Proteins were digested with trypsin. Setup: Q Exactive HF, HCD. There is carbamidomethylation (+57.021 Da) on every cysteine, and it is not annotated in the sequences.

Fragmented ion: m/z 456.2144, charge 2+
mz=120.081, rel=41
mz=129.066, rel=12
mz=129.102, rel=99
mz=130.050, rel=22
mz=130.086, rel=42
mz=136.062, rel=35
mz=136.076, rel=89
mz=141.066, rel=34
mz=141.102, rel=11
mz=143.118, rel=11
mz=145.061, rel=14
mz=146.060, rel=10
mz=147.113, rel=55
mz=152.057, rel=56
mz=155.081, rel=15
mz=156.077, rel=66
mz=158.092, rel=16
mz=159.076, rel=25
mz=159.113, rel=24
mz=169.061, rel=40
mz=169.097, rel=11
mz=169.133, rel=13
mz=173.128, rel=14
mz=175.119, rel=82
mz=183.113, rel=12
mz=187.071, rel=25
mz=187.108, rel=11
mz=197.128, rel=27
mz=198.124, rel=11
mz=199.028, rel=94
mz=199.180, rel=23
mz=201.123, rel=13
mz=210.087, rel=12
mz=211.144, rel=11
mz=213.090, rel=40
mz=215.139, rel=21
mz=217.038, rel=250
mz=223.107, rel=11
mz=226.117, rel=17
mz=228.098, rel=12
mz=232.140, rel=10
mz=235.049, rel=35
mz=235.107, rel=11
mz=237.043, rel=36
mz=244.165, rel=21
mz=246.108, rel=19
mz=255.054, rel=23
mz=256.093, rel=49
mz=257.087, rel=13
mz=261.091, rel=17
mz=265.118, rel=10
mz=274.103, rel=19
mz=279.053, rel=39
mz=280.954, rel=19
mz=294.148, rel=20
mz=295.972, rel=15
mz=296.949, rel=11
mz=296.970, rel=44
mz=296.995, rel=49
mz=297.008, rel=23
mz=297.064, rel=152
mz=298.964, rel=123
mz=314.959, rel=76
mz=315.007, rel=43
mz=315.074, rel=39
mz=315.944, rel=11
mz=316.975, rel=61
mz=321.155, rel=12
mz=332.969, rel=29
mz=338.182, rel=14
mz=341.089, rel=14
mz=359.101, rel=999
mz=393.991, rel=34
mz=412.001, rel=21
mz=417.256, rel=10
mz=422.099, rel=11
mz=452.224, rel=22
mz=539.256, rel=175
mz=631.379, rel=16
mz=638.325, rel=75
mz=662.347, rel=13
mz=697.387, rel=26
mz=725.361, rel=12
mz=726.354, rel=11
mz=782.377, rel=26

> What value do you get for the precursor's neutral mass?
910.414 Da, obtained as 2 × (m/z − 1.00728).

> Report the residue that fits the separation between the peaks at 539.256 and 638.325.
The two peaks differ by 99.069; this matches valine (V), residue mass 99.068.

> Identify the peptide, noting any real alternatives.
[+42.0106]-SGSVSNYR, 85%; or another sequence or form, 15%

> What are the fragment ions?
539.26	y4
136.08	Imm-Y
175.12	y1
638.33	y5
256.09	b3-H2O
169.06	b2-H2O
782.38	y7
159.08	a2
187.07	b2
452.22	y3
130.05	b1
246.11	a3
274.10	b3
158.09	y1-NH3
338.18	y2
725.36	y6
321.16	y2-NH3

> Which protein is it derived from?
5'-AMP-activated protein kinase catalytic subunit alpha-1 (PRKAA1, Q13131), residues 494 to 501.

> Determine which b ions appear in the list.
b1, b2 and b3.

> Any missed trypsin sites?
No site was missed.

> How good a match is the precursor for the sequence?
The theoretical m/z is 456.2145, which gives an error of -0.2 ppm.